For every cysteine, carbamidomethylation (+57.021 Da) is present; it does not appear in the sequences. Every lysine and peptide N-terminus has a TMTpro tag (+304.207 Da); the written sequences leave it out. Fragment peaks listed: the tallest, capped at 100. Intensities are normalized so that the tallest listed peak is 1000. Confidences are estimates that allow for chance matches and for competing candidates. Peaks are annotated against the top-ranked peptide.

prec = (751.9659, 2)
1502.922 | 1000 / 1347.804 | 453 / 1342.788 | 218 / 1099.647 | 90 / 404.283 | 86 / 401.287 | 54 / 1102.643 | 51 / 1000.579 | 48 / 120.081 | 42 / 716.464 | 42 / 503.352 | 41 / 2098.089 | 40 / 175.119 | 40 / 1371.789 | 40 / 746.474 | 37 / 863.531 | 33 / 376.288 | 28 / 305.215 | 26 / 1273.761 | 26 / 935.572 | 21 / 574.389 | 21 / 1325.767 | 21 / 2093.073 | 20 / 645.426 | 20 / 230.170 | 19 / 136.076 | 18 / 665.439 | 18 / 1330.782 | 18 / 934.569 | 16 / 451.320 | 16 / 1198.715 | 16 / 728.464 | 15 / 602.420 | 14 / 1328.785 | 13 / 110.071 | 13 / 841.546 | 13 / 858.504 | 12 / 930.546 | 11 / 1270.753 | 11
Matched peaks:
p	1502.92
y10	1099.65
b1	404.28
y3	401.29
b8	1102.64
y9	1000.58
b2	503.35
y1	175.12
b5	746.47
a1	376.29
intact tag	305.22
b3	574.39
b4	645.43
b5-H2O	728.46
b6-H2O	841.55
y7	858.50
Candidate peptides:
1) VVAATLQDIIR, very high
Modifications: only the fixed ones
Mass error: +1.3 ppm
Share of listed intensity explained: 58%
Observed mass: 1501.917 Da
Specificity: one end was not made by the enzyme

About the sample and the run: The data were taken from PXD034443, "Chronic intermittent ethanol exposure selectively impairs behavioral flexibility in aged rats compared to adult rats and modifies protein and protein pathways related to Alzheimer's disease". Sample from Rattus norvegicus. The sample: material: hippocampus; time: young adult (8 weeks old at start); tmt mix: ethanol gavage and water gavage rats; fraction: 14. Cleaved with trypsin. Instrument for these spectra: Q Exactive HF.